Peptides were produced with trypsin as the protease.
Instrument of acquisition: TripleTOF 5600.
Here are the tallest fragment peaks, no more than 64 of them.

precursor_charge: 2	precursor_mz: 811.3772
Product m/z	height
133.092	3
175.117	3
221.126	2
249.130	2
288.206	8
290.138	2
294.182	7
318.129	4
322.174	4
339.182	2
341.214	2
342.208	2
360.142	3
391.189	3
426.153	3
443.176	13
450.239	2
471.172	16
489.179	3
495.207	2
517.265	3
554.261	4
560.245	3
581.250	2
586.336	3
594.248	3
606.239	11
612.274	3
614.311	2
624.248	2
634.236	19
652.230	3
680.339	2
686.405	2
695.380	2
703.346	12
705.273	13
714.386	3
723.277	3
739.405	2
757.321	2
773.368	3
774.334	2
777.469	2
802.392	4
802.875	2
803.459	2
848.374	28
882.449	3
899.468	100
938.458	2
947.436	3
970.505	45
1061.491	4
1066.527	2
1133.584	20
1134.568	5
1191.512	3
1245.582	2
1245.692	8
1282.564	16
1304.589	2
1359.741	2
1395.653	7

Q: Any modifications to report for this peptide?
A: Yes, record methylthio (MMTS) blocking on C4.

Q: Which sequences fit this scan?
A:
1. EPLC(+45.99)YAPVWNDLR - 99%

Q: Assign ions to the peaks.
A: 175.117 [y1] | 288.206 [y2] | 517.265 [y4] | 703.346 [y5] | 899.468 [y7] | 450.239 [y7++] | 970.505 [y8] | 1133.584 [y9] | 1282.564 [y10] | 1395.653 [y11] | 489.179 [b4] | 652.230 [b5] | 723.277 [b6] | 882.449 [y7-NH3] | 322.174 [b3-H2O] | 471.172 [b4-H2O] | 634.236 [b5-H2O] | 705.273 [b6-H2O] | 624.248 [a5] | 802.875 [precursor-NH3++] | 360.142 [int. PLC(+45.99)] | 426.153 [int. LC(+45.99)Y] | 612.274 [int. PVWND]

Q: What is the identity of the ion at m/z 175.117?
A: m/z 175.117 is identified as y1, representing the last residue (R), charge 1+.

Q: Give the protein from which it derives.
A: Glycerol kinase, glycosomal (GK, Q9NJP9), residues 96 to 108.

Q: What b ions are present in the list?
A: b4, b5 and b6.

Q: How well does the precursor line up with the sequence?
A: The calculated m/z is 811.3787, so the error is -1.9 ppm.